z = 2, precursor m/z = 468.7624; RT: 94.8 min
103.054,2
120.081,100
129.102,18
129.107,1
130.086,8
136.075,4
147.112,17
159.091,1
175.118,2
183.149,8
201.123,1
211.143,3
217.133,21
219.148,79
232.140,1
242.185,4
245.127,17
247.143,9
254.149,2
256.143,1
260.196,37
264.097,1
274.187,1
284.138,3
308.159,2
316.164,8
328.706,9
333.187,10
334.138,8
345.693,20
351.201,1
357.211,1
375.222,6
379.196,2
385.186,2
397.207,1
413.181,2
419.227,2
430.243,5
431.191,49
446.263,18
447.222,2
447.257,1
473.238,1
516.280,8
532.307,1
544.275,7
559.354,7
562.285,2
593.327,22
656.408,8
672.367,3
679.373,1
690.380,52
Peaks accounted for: {"147.11": "y1", "260.20": "y2", "375.22": "y3", "446.26": "y4", "593.33": "y5", "690.38": "y6", "345.69": "y6^2+", "247.14": "b2", "129.10": "y1-18", "130.09": "y1-17", "242.19": "y2-18", "357.21": "y3-18", "672.37": "y6-18", "219.15": "a2", "217.13": "int(PF-28)", "245.13": "int(PF)", "316.16": "int(PFA)", "334.14": "int(FAD)", "431.19": "int(PFAD)", "447.22": "int(FADL)", "544.28": "int(PFADL)", "120.08": "imm(F)"}
Call: FVPFADLK [99%]
Modified residues: none; Calculated mass: 935.5117 Da; Share of listed intensity explained: 84%; Bonds covered: 6 of 7; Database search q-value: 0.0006; Order not fixed by the main ion series: F1-V2

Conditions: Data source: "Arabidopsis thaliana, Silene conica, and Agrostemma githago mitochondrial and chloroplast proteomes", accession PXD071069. Experimental condition: organism: Arabidopsis thaliana; strain: Col-0; material: purified chloroplasts from rosette leaves; time: about 9 weeks after sowing; medium: potting mix, short day (10 h light); extract: PreOmics iST lysis, S-trap tryptic digest. Cleaved with trypsin. MS instrument: Q Exactive HF | fragmentation: HCD.